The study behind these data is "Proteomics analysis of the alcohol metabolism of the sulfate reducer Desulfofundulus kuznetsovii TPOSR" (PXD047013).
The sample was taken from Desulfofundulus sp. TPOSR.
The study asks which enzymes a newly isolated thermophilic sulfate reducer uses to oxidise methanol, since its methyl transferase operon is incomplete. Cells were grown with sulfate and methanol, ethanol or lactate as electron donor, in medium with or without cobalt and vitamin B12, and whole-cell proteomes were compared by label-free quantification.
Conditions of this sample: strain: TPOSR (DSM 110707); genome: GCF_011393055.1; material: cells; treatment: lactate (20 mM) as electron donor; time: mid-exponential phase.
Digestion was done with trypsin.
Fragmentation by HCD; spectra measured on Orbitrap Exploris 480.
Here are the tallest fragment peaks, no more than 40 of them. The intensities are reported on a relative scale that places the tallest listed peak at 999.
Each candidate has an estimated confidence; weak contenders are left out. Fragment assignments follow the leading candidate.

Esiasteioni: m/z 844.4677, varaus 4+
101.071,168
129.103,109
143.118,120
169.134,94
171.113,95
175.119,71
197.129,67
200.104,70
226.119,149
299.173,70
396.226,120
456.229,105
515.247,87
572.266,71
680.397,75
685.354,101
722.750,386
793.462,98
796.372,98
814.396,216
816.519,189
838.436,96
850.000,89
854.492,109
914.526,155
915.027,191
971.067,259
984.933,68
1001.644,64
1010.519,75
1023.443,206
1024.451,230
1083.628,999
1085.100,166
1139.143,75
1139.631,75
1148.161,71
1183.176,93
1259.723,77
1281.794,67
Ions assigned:
mz,ion
1083.628,y19++
722.750,y19+++
971.067,y17++
814.396,b8
915.027,y16++ 13C
816.519,y7
101.071,immonium Q
914.526,y16++
226.119,internal-QP
143.118,a2
396.226,internal-PVAQ
854.492,y23+++
685.354,b7
793.462,y14++
171.113,b2
169.134,internal-PV-CO
1183.176,y21++
850.000,y15++
515.247,b5
1259.723,y11
1139.143,y20-NH3++
1010.519,b10
680.397,internal-PQLELV
175.119,y1
572.266,b6
200.104,internal-AQ
299.173,b3
197.129,internal-PV
1001.644,y9
Peptide: AVQDTGIEPVAQPQLELVQVEEGKPVVFKAR
Certainty: 99%
Close rivals: none found
Modified residues: none
Chemical formula: C151H248N40O47
Share of listed intensity explained: 77%
Bond coverage: 16 of 30
Protein match: Trigger factor (tig, A0A1M6IYP4)
Precursor neutral mass: 3373.842 Da